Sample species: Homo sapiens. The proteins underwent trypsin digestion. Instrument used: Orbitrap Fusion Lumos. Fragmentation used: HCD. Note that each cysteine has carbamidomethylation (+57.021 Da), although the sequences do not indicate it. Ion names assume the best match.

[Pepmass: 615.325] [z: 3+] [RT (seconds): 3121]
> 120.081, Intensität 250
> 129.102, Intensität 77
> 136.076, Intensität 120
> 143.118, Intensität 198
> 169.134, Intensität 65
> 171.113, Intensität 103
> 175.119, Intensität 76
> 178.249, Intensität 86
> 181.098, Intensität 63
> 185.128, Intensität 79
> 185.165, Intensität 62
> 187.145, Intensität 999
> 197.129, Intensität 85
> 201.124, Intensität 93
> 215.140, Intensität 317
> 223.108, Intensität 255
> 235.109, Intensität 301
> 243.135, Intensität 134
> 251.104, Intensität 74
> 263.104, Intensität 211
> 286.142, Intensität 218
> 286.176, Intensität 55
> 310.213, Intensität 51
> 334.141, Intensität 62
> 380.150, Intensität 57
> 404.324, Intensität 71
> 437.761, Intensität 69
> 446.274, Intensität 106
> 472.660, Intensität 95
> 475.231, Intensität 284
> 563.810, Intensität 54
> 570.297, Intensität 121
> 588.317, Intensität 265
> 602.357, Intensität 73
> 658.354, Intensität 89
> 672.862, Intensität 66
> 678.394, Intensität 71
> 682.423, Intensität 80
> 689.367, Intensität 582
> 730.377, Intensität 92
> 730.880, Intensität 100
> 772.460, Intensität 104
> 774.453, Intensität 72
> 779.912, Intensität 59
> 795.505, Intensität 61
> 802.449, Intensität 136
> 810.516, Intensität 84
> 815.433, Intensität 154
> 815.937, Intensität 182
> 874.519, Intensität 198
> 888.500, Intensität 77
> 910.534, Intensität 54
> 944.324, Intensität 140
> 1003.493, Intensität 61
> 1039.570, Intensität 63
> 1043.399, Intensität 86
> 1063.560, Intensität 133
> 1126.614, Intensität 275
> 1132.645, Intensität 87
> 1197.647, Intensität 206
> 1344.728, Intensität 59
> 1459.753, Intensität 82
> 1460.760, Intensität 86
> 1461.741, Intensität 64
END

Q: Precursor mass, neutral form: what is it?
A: Applying (m/z − 1.00728) × 3 yields 1842.953 Da.

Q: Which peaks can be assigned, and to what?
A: 404.324 is y3 +K(+8)IK(+8), 682.423 is y5 +YD, 795.505 is y6 +I, 910.534 is y7 +D, 1039.570 is y8 +E, 1126.614 is y9 +S, 563.810 is y9²⁺, 1197.647 is y10 +A, 1344.728 is y11 +F, 672.862 is y11²⁺, 1459.753 is y12 +D, 730.377 is y12²⁺, 779.912 is y13²⁺ +V, 815.433 is y14²⁺ +A, 215.140 is b2 +TI, 286.176 is b3 +A, 197.129 is b2-H2O, 187.145 is a2, 286.142 is int AVD, 120.081 is immonium F, 136.076 is immonium Y, 730.880 is y12²⁺ M+1, 815.937 is y14²⁺ M+1, 1460.760 is y12 M+1

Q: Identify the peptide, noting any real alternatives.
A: TIAVDFASEDIYDK(+8)IK(+8), almost certain, 99%

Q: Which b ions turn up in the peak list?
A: b2 and b3.

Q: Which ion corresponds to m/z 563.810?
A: m/z: 563.810 | Ion: y9²⁺ | Description: the last 9 residues (SEDIYDKIK), charge 2+